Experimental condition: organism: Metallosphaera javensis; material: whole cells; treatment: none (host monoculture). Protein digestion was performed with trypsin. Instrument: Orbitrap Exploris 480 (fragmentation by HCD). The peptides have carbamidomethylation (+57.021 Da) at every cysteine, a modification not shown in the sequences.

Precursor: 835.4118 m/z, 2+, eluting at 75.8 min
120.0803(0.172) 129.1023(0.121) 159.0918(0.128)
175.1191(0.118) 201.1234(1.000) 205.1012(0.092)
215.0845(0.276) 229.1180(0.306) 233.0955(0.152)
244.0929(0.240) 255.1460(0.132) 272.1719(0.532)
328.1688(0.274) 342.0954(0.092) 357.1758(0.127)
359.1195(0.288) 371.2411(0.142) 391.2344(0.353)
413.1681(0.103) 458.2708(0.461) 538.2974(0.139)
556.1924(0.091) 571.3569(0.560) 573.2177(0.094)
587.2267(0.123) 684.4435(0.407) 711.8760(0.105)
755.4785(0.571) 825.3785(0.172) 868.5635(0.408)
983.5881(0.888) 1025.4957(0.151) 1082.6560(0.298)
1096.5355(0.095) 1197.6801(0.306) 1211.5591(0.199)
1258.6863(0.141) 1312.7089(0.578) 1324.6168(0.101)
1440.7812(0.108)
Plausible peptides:
1. MTLLDASIGDDFPFK, 99%
Formula: C76H116N16O24S; Calculated mass: 1668.8069 Da; Explained intensity: 21%; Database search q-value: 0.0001; Precursor neutral mass: 1668.809 Da; Order not shown by the fragments: M1-T2, S7-I8, G9-D11, P13-K15
Peak annotations:
* 120.0803 = immonium F
* 129.1023 = y(1)-H2O
* 205.1012 = a(2)
* 215.0845 = b(2)-H2O
* 233.0955 = b(2)
* 328.1688 = b(3)-H2O
* 391.2344 = y(3)
* 538.2974 = y(4)
* 825.3785 = y(7)
* 1025.4957 = y(9)
* 1096.5355 = y(10)
* 1211.5591 = y(11)
Looks chimeric with: DIQDDVDLAIISVPR/2 at m/z 834.94, with y(1) 175.1191, b(2) 229.1180, y(2) 272.1719, b(3) 357.1758, y(3) 371.2411, y(4) 458.2708, y(5) 571.3569, y(6) 684.4435, y(7) 755.4785, y(8) 868.5635, y(9) 983.5881, y(10) 1082.6560, y(11) 1197.6801, y(12) 1312.7089